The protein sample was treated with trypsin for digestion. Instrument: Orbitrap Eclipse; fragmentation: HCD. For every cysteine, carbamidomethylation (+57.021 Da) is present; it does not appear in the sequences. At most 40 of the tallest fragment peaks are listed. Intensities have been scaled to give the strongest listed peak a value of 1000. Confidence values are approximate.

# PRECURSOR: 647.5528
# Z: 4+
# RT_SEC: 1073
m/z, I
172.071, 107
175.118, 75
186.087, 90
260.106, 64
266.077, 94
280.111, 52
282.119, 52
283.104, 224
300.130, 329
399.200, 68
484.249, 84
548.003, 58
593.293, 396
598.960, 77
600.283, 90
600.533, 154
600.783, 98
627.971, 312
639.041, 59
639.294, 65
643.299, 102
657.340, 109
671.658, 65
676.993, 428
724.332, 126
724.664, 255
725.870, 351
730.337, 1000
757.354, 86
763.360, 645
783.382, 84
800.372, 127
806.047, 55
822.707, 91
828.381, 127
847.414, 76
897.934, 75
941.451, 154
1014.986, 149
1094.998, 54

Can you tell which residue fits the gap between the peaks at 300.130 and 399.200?
Measured gap 99.070 versus residue mass 99.068: a match to valine (V).

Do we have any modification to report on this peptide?
None to report.

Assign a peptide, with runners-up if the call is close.
NGQVCFSTQDHKPCNPREKER, very strong, 99%

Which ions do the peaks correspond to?
175.12 [y1]; 593.29 [y9^2]; 657.34 [y10^2]; 725.87 [y11^2]; 484.25 [y11^3]; 783.38 [y12^2]; 847.41 [y13^2]; 897.93 [y14^2]; 598.96 [y14^3]; 941.45 [y15^2]; 627.97 [y15^3]; 1014.99 [y16^2]; 676.99 [y16^3]; 1095.00 [y17^2]; 730.34 [y17^3]; 763.36 [y18^3]; 806.05 [y19^3]; 172.07 [b2]; 300.13 [b3]; 399.20 [b4]; 282.12 [b3-H2O]; 283.10 [b3-NH3]; 643.30 [parent-NH3^4]; 186.09 [int(GQ)]; 260.11 [int(VC)]

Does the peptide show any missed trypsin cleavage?
Uncut after R17 and K19; total 2.

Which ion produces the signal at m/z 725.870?
m/z 725.870, ion y11^2, the last 11 residues (HKPCNPREKER), charge 2+.

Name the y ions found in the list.
y1, y9, y10, y11, y12, y13, y14, y15, y16, y17, y18 and y19.